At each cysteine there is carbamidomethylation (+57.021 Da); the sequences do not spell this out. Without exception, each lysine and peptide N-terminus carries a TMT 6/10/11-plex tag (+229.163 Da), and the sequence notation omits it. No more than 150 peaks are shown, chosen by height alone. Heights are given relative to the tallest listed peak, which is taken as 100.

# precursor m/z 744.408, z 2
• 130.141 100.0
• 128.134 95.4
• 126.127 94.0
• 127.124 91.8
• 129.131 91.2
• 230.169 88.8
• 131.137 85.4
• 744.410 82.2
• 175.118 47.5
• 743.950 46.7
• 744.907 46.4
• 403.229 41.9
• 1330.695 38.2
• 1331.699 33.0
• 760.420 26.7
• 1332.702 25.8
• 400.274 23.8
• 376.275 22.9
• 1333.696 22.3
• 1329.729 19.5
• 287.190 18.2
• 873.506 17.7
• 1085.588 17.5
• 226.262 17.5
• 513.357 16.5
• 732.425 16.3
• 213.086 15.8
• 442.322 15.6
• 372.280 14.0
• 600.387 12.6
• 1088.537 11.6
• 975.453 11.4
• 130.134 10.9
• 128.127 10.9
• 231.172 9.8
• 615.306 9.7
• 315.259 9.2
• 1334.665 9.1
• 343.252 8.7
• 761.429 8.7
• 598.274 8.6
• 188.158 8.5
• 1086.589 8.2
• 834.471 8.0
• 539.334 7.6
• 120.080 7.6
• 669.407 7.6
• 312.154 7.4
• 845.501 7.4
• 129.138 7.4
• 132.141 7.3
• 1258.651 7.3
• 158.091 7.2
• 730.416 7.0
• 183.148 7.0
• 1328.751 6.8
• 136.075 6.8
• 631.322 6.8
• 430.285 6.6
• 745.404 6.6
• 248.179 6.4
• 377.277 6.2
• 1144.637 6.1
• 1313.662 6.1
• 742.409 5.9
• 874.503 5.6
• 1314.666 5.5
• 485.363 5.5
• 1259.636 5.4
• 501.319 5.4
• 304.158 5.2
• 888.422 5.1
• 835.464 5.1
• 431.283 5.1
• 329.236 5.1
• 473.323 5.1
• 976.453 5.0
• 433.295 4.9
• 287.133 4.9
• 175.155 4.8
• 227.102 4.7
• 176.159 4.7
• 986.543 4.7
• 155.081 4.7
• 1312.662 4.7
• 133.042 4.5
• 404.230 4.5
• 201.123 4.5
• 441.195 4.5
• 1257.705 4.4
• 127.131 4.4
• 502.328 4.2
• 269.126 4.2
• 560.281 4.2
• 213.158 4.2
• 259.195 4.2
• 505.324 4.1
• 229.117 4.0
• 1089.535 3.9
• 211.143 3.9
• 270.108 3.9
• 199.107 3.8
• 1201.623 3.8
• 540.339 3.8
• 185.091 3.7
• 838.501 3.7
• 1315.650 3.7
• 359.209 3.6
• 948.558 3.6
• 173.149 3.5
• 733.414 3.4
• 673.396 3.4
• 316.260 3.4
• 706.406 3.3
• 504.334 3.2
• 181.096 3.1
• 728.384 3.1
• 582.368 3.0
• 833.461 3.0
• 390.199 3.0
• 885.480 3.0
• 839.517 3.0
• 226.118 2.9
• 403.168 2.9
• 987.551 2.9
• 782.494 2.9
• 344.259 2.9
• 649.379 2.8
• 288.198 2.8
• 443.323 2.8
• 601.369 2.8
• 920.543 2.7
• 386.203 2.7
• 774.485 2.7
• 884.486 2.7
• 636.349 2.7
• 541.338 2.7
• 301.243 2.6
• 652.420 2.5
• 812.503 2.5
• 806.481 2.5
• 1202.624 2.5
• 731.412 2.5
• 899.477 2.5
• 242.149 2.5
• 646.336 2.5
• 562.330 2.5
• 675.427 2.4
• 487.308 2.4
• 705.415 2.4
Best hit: GLLSCLPDVER
Match confidence: high, 99%
Modified residues: only the fixed ones; Formula: C61[13C]4H111N16[15N]O20S; Theoretical neutral mass: 1486.8017 Da; Share of listed intensity explained: 65%; Cleavages seen: 9 of 10; Protein's organism: Homo sapiens; Measured neutral mass: 1486.801 Da
What each peak is: 126.127 is tag reporter, 127.124 is tag reporter, 127.131 is tag reporter, 128.127 is tag reporter, 128.134 is tag reporter, 129.131 is tag reporter, 129.138 is tag reporter, 130.134 is tag reporter, 130.141 is tag reporter, 131.137 is tag reporter, 132.141 is tag reporter isotope, 133.042 is C(cam) immonium, 158.091 is y1-NH3, 175.118 is y1, 230.169 is cleaved tag, 231.172 is cleaved tag isotope, 259.195 is a1, 287.133 is y2-NH3, 287.190 is b1, 304.158 is y2, 312.154 is int. PDV, 372.280 is a2, 386.203 is y3-NH3, 400.274 is b2, 403.229 is y3, 404.230 is y3 isotope, 441.195 is int. PDVE, 485.363 is a3, 513.357 is b3, 600.387 is b4, 615.306 is y5, 728.384 is y6, 732.425 is a5, 742.409 is b5-H2O, 744.410 is parent^2+, 744.907 is parent^2+ isotope, 745.404 is parent^2+ 2nd isotope, 760.420 is b5, 761.429 is b5 isotope, 873.506 is b6, 874.503 is b6 isotope, 888.422 is y7, 975.453 is y8, 976.453 is y8 isotope, 1085.588 is b8, 1086.589 is b8 isotope, 1088.537 is y9, 1089.535 is y9 isotope, 1201.623 is y10, 1202.624 is y10 isotope

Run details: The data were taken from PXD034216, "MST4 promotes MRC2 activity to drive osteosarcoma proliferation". The biological material was derived from Homo sapiens. Protein digestion was performed with trypsin. Precursors were fragmented using HCD; instrument: Orbitrap Fusion.